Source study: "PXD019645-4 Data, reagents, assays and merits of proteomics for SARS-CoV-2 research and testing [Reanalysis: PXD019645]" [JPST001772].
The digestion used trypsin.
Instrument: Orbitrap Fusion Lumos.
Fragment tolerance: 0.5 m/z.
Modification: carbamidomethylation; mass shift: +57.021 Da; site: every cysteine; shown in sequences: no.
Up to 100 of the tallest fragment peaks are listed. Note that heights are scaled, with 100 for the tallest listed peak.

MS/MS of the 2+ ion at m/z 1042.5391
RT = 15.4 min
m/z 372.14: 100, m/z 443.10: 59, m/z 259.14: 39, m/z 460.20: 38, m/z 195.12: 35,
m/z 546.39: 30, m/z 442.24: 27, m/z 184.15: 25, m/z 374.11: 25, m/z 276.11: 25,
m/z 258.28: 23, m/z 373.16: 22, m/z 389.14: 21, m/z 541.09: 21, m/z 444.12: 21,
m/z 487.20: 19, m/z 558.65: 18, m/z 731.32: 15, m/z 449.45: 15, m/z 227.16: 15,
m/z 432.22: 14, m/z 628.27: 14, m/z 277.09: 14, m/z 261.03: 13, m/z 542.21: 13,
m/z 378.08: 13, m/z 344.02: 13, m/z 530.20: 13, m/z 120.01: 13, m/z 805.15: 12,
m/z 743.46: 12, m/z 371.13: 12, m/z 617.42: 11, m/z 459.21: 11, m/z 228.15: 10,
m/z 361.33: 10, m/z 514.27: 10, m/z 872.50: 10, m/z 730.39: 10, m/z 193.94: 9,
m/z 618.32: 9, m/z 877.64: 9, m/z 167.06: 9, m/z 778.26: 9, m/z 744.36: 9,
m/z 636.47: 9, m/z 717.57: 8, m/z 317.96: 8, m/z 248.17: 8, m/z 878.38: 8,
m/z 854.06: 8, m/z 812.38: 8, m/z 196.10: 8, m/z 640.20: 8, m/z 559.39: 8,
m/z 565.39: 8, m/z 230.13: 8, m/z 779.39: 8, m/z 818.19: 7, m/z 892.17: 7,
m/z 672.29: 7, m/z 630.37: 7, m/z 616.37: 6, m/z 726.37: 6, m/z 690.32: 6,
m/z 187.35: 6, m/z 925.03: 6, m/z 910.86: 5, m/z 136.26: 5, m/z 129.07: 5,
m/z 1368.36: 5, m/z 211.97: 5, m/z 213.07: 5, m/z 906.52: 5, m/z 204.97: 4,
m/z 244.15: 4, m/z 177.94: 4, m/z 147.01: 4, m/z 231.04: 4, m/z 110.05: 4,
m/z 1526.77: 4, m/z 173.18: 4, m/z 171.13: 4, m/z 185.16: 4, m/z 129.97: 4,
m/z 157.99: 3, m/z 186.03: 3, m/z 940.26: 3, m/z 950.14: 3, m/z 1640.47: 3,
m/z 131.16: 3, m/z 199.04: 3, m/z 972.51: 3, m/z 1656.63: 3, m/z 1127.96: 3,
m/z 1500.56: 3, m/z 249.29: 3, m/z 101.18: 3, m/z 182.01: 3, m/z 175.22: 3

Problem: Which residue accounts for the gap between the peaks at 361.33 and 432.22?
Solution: The difference is 70.89, which corresponds to alanine (A), residue mass 71.04.

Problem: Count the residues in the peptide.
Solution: A total of 19 residues.

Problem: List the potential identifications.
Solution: QM(ox)LAVSATYPEFLANALTK
Confidence: very high

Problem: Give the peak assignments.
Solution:
| m/z | ion |
|---|---|
| 101.18 | a1 |
| 120.01 | imm. F |
| 129.07 | y1-H2O |
| 147.01 | y1 |
| 230.13 | y2-H2O |
| 248.17 | y2 |
| 259.14 | b2-NH3 |
| 276.11 | b2 |
| 361.33 | y3 |
| 371.13 | b3-H2O |
| 372.14 | b3-NH3 |
| 373.16 | b3-NH3 isotope |
| 389.14 | b3 |
| 432.22 | y4 |
| 442.24 | b4-H2O |
| 443.10 | b4-NH3 |
| 444.12 | b4-NH3 isotope |
| 460.20 | b4 |
| 546.39 | y5 |
| 559.39 | b5 |
| 617.42 | y6 |
| 628.27 | b6-H2O |
| 730.39 | y7 |
| 877.64 | y8 |

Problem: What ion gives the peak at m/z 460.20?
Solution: m/z 460.20 is b4: the first 4 residues (QMLA), charge 1+.

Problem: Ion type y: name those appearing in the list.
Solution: y1, y2, y3, y4, y5, y6, y7 and y8.

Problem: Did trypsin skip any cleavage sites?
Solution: None present.

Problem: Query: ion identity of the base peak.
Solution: The ion observed at m/z 372.14 is b3-NH3. It represents the first 3 residues (QML), charge 1+ after loss of ammonia.